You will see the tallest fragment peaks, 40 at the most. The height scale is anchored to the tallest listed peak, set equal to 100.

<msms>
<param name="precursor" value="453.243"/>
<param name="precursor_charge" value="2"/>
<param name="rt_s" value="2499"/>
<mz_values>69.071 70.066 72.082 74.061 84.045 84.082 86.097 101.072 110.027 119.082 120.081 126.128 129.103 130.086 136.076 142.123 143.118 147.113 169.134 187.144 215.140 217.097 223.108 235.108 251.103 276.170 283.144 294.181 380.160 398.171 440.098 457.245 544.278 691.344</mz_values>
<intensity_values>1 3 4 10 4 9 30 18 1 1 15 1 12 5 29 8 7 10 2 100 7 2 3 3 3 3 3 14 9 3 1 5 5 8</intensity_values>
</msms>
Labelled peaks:
mz,ion
74.061,a1
84.082,imm. K-NH3
86.097,imm. L/I
120.081,imm. F
129.103,y1-H2O
130.086,y1-NH3
136.076,imm. Y
147.113,y1
187.144,a2
215.140,b2
217.097,internal FS-H2O
223.108,internal SY-CO
235.108,internal FS
251.103,internal SY
276.170,y2-H2O
294.181,y2
380.160,internal FSY-H2O
398.171,internal FSY
457.245,y3
544.278,y4
691.344,y5
Best hit: TIFSYFK (confidence 99%)
PTMs: none
Calculated mass: 904.4695 Da
Matched intensity: 84%
Bond coverage: 5 of 6
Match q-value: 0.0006
Protein: Probable ATP-dependent RNA helicase DDX41 (DDX41, Q9UJV9)
Position in protein: 360-366
Measured neutral mass: 904.471 Da
Order taken from the database: T1-I2

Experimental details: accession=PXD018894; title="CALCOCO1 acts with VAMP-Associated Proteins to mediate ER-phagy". The analysed material came from Homo sapiens. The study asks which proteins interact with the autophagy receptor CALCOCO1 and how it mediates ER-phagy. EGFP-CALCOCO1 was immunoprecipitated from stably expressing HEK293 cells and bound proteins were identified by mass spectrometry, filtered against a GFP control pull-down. Digestion: trypsin. Setup: Q Exactive, HCD.